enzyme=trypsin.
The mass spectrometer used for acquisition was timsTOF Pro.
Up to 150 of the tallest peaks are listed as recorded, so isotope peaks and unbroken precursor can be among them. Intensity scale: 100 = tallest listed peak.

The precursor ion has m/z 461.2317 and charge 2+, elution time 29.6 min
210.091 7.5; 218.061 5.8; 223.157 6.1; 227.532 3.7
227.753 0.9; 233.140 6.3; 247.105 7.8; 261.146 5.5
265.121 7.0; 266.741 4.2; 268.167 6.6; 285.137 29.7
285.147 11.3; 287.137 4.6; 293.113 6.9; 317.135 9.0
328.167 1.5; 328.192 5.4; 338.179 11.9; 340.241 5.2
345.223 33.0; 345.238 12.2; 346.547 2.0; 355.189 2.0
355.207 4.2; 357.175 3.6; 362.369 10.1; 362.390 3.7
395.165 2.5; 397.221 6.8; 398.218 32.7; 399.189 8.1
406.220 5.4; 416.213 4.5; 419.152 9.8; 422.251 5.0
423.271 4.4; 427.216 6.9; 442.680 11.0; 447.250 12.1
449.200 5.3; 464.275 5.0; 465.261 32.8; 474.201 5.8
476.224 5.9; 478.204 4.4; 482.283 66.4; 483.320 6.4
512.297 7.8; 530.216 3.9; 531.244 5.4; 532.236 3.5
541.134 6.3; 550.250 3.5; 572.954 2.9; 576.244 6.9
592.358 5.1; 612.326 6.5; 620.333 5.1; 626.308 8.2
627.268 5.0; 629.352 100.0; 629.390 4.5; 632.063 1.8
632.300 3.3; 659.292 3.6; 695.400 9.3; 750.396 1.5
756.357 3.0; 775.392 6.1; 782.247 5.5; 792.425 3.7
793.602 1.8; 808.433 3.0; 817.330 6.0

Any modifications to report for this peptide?
No, none.

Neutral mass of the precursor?
The expression (m/z − 1.00728) × 2 evaluates to 920.449 Da.

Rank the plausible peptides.
EYFHLGR (0.95)

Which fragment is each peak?
629.352 [y5] | 482.283 [y4] | 345.223 [y3] | 465.261 [y4-NH3] | 398.218 [internal FHL] | 265.121 [a2] | 293.113 [b2] | 612.326 [y5-NH3] | 775.392 [y6-NH3] | 464.275 [y4-H2O]

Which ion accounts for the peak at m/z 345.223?
That's y3 at m/z 345.223, in other words the last 3 residues (LGR), charge 1+.

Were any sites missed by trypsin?
No site was missed.